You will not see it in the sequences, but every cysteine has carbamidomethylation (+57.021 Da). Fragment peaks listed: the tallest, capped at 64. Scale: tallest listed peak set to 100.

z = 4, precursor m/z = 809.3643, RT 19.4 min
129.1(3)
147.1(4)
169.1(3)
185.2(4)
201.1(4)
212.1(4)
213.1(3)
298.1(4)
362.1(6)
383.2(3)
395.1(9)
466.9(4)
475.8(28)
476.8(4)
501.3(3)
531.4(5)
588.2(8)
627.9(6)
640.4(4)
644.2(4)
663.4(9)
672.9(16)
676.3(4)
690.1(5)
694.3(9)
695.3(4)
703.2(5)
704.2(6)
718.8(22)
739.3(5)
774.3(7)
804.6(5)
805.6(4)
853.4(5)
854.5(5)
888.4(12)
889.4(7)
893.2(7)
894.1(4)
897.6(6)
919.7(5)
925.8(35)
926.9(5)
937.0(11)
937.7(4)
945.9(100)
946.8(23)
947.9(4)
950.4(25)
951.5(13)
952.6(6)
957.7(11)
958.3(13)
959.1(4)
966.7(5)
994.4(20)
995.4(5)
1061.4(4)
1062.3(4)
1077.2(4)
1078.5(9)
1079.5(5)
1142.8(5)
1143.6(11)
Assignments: y1 at 147.1 | y3 at 383.2 | y5 at 640.4 | y6 at 739.3 | y7 at 853.4 | y8 at 950.4 | y8^2 at 475.8 | y12^2 at 672.9 | b5 at 588.2 | b6 at 703.2 | b13^2 at 774.3 | b15^2 at 888.4 | b16^2 at 945.9 | b17^2 at 994.4 | b17^3 at 663.4 | b19^2 at 1078.5 | y1-H2O at 129.1 | b16-H2O^2 at 937.0 | y8 iso1 at 951.5
Best hit: SRNDDDDEDLTRDLDDPPAEPNVQEVHK 0.99
Mods: none
Formula: C131H204N40O56
Calculated mass: 3233.4345 Da
Explained intensity: 48%
Bond coverage: 13 of 27
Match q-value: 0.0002
Protein: Brahma associated protein 155 kDa (mor, Q9VF03)
Residues: 335-362
Taxon: Drosophila melanogaster

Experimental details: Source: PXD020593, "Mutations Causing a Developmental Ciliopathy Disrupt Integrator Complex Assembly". The study covers Drosophila melanogaster and Homo sapiens. For digestion, trypsin was used. The data come from Orbitrap Fusion. The fragment scans are low resolution (about ±0.5 m/z).